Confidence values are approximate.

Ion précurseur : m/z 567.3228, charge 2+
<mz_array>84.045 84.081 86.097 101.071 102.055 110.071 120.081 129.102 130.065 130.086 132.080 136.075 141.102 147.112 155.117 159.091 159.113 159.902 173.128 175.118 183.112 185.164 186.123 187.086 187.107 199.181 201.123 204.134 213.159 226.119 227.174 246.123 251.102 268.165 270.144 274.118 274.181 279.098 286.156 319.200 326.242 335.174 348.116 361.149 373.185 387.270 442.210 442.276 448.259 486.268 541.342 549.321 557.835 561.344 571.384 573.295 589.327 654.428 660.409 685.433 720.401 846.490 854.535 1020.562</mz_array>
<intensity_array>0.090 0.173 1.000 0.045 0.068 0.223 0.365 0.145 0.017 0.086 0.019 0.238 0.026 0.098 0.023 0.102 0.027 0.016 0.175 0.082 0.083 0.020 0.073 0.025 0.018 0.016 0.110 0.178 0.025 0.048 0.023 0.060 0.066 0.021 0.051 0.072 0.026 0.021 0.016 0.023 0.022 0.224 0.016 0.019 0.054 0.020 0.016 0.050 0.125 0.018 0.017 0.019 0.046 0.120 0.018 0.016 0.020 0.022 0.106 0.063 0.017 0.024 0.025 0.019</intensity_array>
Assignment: LSSWVLLM[+57.0215]K
Assignment confidence: about even
Alternatives: LSSWVLLMK[+57.0215] (less likely)
Marked peaks, assuming the first: imm(K-17) = 84.081 | imm(L/I) = 86.097 | y1-18 = 129.102 | y1-17 = 130.086 | y1 = 147.112 | imm(W) = 159.091 | a2 = 173.128 | b2-18 = 183.112 | internal VL-28 = 185.164 | internal LL-28 = 199.181 | b2 = 201.123 | internal VL = 213.159 | internal LL = 227.174 | internal SW-28 = 246.123 | b3-18 = 270.144 | internal SW = 274.118 | internal WV = 286.156 | internal VLL = 326.242 | y2 = 335.174 | internal SSW = 361.149 | internal SWV = 373.185 | y3 = 448.259 | internal SWVL = 486.268 | y4 = 561.344 | b5 = 573.295 | y5 = 660.409 | y6 = 846.490 | y8 = 1020.562

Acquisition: Sample from Homo sapiens. Conditions of this sample: material: cerebrospinal fluid. Cleaved with trypsin. Acquisition instrument: Q Exactive. Fragment m/z values are singly charged equivalents where a charge could be assigned, and as recorded otherwise.